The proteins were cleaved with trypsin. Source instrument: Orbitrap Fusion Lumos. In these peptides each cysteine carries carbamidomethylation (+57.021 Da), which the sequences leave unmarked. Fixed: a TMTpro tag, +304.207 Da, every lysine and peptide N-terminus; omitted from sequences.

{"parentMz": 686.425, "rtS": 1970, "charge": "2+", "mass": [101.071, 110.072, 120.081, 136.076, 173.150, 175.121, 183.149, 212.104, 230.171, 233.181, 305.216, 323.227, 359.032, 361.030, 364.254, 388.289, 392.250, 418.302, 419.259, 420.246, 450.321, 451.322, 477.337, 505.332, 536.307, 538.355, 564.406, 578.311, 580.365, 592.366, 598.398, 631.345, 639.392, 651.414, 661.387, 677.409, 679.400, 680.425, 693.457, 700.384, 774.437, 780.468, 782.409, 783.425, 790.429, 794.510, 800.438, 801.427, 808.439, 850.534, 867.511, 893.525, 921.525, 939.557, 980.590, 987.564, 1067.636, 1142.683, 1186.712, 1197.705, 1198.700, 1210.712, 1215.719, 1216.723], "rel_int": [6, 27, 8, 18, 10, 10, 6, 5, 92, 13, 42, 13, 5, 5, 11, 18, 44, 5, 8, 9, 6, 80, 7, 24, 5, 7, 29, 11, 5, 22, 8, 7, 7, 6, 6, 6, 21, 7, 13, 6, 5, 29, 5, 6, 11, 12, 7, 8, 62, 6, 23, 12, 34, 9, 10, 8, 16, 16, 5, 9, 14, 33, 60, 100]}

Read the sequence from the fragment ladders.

Neutral precursor mass: 1370.835 Da, from m/z 686.425 at charge 2+.

y ions, from the C-terminus, starting at water plus a proton (19.018):
y1 451.322: +432.304 = K(+304.21)
y2 564.406: +113.084 = L/I
y3 693.457: +129.051 = E
y5 867.511: +174.054 = maybe S + S
y6 980.590: +113.079 = L/I
From the final y ion to the full peptide (MH+): 391.25 = S with the terminal +304.21

Here is the b series, read from the N-terminus and starting from a proton (1.007):
b1 392.250: +391.243 = S with the terminal +304.21
b2 505.332: +113.082 = L/I
b3 592.366: +87.034 = S
b4 679.400: +87.034 = S
b5 808.439: +129.039 = E
b6 921.525: +113.086 = L/I
(MH+ - H2O) less the final b ion: 432.31 = K(+304.21)

It matches SLSSELK, which is 1370.827 Da by calculation. The mass differences alone cannot distinguish L from I.

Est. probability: 99%
Ion assignments: 305.216 -> tag ion, 364.254 -> a1, 392.250 -> b1, 451.322 -> y1, 477.337 -> a2, 505.332 -> b2, 564.406 -> y2, 592.366 -> b3, 661.387 -> b4-18, 677.409 -> prec-18^2+, 679.400 -> b4, 693.457 -> y3, 780.468 -> y4, 790.429 -> b5-18, 808.439 -> b5, 867.511 -> y5, 893.525 -> a6, 921.525 -> b6, 980.590 -> y6